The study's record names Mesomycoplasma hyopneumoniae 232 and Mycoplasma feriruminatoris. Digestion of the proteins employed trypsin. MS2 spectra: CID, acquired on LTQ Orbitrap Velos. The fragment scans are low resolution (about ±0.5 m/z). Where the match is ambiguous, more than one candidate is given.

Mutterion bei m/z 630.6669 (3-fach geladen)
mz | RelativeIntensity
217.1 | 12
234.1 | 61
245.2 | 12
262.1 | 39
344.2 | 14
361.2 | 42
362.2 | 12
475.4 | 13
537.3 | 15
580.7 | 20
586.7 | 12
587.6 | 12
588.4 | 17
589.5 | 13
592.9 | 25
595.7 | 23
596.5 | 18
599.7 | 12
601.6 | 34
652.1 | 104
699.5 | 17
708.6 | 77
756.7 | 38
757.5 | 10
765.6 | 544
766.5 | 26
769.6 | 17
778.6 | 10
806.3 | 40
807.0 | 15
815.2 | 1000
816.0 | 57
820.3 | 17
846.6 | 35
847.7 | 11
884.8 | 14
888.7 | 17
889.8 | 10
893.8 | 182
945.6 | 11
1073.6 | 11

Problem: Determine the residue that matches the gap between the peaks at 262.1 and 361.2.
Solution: A residue mass of 99.1, that of valine (V), matches the observed gap of 99.1.

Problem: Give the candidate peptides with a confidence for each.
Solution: {"NFVNLTQGAVFASSHLGK": "near certain, 99%"}

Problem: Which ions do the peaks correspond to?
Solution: a2 at 234.1 | b2 at 262.1 | b3 at 361.2 | b3 M+1 at 362.2 | y12++ at 601.6 | y13++ at 652.1 | y14++ at 708.6 | y15++ at 765.6 | y16++ at 815.2 | y8 at 846.6 | y8 M+1 at 847.7 | y11 at 1073.6